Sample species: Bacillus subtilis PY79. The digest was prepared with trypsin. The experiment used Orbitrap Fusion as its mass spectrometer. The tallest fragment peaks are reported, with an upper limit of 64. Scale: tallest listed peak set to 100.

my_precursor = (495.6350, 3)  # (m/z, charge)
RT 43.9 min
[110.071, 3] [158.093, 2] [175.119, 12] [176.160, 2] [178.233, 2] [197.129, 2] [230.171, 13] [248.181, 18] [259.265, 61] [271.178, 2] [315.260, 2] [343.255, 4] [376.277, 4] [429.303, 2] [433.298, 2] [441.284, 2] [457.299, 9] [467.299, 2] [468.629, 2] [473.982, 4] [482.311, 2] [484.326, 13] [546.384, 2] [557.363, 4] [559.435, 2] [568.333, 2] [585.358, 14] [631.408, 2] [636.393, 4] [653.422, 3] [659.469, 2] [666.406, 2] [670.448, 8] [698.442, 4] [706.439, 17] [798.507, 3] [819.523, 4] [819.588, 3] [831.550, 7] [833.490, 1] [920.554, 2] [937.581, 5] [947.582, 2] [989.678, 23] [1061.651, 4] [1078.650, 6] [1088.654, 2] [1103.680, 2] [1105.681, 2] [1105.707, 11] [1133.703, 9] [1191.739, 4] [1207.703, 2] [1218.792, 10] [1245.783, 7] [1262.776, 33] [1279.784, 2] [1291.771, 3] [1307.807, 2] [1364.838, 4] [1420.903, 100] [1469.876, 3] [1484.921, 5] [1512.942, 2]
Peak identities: y1-NH3 at 158.093; y1 at 175.119; intact tag at 230.171; y2-NH3 at 271.178; a1 at 315.260; b1 at 343.255; a2 at 429.303; b2 at 457.299; y4-NH3 at 467.299; y4 at 484.326; a3 at 557.363; b3-NH3 at 568.333; b3 at 585.358; a4 at 670.448; b4 at 698.442; b6-CH4SO at 937.581; y9-CH4SO at 1078.650; b8-CH4SO at 1133.703
First choice: [TMT6plex]-LNQIM[Oxidation]RPVIR, probability 0.90
Modifications: a TMT 6/10/11-plex tag on the N-terminus and oxidation on M5 | Formula: C62[13C]4H118N19[15N]O16S | Theoretical neutral mass: 1483.8860 Da | Share of listed intensity explained: 23% | Bonds covered: 6 of 9